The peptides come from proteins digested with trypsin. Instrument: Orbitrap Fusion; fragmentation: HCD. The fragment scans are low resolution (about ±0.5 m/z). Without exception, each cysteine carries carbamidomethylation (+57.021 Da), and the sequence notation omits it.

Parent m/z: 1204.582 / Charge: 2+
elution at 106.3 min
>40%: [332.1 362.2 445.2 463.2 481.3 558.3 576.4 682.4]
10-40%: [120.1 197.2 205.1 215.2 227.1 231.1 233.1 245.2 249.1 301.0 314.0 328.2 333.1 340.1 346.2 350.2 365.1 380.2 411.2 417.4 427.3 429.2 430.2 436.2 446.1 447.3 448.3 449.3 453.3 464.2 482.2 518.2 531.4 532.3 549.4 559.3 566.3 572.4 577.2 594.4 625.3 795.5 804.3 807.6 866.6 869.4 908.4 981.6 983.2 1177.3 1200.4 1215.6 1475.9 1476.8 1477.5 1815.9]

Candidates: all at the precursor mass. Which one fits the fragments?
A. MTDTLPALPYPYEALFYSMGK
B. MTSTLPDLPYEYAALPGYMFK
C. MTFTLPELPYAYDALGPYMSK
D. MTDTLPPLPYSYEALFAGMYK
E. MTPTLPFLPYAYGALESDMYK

MTFTLPELPYAYDALGPYMSK, option C. Compare the matched b and y ions: 3 for A, 1 for B, 14 for C, 3 for D and 1 for E.

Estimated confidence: very strong, 99%
Annotation: imm(F) = 120.1, a2 = 205.1, b2-H2O = 215.2, b2 = 233.1, b3-H2O = 362.2, y3 = 365.1, b3 = 380.2, a4 = 453.3, b4-H2O = 463.2, b4-H2O 13C = 464.2, b4 = 481.3, b4 13C = 482.2, a5 = 566.3, b5-H2O = 576.4, b5-H2O 13C = 577.2, b5 = 594.4, y5 = 625.3, y6 = 682.4, y7 = 795.5, y8 = 866.6, y16++ = 908.4, y9 = 981.6, y11 = 1215.6, y13 = 1475.9